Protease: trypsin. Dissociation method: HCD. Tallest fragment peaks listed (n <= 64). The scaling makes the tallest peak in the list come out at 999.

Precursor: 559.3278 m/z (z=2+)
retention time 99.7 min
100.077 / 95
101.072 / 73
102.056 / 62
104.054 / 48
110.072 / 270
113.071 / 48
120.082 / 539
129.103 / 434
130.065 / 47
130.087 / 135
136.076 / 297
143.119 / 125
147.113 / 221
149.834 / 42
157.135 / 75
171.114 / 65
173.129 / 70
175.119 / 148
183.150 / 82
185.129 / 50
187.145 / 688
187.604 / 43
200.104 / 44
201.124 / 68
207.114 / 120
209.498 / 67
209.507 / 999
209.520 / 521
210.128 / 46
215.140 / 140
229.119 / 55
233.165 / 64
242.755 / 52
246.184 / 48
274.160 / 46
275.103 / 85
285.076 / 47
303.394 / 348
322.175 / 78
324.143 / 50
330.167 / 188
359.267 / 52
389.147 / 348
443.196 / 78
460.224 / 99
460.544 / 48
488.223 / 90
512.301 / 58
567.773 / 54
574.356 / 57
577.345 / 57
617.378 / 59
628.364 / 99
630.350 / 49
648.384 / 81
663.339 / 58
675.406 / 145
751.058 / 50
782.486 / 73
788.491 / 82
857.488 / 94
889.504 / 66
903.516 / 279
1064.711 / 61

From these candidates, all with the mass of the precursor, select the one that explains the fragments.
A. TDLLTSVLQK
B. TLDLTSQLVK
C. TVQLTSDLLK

Final answer: B, TLDLTSQLVK. b and y ions with a match: 5 for A, 9 for B and 3 for C.

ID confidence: very strong, 99%
Peaks accounted for: 101.072 (imm. Q) | 129.103 (y1-H2O) | 130.087 (y1-NH3) | 147.113 (y1) | 187.145 (a2) | 215.140 (b2) | 246.184 (y2) | 330.167 (b3) | 359.267 (y3) | 574.356 (y5) | 675.406 (y6) | 788.491 (y7) | 903.516 (y8)